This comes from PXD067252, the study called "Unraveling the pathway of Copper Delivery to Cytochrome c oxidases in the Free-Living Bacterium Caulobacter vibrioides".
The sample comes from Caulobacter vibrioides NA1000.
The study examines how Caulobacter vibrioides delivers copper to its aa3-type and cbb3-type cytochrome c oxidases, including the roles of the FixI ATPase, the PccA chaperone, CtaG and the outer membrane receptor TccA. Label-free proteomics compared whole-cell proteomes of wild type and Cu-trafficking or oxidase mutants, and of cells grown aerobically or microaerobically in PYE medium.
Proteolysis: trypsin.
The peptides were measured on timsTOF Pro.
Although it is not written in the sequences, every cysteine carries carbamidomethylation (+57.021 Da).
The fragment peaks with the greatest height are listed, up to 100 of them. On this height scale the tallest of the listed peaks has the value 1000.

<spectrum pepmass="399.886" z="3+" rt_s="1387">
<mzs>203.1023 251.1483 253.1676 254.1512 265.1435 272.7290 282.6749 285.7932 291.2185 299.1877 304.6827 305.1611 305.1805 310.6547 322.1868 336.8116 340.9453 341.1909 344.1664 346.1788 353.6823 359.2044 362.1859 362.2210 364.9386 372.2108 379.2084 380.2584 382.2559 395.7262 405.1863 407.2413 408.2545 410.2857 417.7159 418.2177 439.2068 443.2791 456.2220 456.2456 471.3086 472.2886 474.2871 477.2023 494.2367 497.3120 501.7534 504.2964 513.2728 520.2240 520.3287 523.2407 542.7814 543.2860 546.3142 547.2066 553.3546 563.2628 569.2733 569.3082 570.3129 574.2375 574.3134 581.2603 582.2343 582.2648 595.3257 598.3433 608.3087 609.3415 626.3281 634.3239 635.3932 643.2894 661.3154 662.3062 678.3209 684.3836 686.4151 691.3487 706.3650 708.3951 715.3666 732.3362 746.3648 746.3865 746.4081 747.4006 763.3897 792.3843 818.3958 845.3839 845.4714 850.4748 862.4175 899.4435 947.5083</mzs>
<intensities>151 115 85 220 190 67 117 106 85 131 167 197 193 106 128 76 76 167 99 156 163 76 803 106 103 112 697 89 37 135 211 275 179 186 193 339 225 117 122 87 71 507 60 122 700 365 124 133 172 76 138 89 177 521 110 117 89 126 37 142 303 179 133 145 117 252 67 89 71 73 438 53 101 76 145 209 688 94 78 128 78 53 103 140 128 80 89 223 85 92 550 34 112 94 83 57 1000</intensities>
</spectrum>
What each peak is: y2 322.19 | y3 379.21 | y4 494.24 | y5 581.26 | y6 678.32 | y7^2 417.72 | y8 947.51 | y9^2 542.78 | b2 251.15 | b4 520.33 | y2-NH3 305.16 | y3-NH3 362.19 | y4-NH3 477.20 | y5-H2O 563.26 | b6-H2O 686.42 | internal RPS 341.19 | internal RPSN(deam) 456.22
Best candidate: LHLRPSN(deam)GFR
Estimated confidence: secure, 99%
Elemental formula: C53H84N18O14 | Intensity explained: 33% | Source protein: Two-component response regulator (CCNA_03434, A0A0H3CD95) | Protein positions: 238-247 | Species: Caulobacter vibrioides | Neutral mass: 1196.636 Da